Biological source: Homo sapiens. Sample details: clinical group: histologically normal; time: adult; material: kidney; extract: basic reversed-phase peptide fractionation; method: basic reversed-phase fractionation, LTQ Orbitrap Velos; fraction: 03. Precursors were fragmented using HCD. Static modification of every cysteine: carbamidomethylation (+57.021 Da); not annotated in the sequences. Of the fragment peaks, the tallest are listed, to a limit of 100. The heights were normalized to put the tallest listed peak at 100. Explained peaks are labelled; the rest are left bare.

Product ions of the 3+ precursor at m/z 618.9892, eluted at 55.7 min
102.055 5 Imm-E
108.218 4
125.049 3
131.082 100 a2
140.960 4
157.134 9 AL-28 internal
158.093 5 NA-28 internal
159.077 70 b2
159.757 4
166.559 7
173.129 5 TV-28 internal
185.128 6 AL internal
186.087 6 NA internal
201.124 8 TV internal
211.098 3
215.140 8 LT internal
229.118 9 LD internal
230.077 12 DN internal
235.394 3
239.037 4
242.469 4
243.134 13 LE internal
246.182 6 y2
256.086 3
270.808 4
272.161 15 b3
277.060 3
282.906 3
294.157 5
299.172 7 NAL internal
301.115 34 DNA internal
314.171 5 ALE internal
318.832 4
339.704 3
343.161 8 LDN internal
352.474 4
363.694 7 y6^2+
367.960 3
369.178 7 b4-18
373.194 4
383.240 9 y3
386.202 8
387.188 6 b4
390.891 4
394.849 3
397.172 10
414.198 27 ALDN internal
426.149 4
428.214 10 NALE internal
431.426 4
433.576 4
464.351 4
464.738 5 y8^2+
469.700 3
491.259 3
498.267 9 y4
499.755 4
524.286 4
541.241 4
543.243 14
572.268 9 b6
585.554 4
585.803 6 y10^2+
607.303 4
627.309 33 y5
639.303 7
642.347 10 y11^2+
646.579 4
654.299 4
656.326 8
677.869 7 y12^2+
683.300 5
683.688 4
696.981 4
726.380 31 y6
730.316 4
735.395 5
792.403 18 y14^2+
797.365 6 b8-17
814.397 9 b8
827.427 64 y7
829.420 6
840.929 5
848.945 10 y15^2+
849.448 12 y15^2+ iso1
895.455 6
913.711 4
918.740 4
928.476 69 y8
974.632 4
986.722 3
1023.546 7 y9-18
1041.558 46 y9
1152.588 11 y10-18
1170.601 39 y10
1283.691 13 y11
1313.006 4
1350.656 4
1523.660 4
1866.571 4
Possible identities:
#1 SALDNALELTTVEDHVK: 0.99
Modifications: none
Formula: C79H131N21O30
Bonds covered: 14 of 16
Protein: Solute carrier family 12 member 1 (SLC12A1, Q13621)
Taxon: Homo sapiens
Order not fixed by the main ion series: S1-A2, V16-K17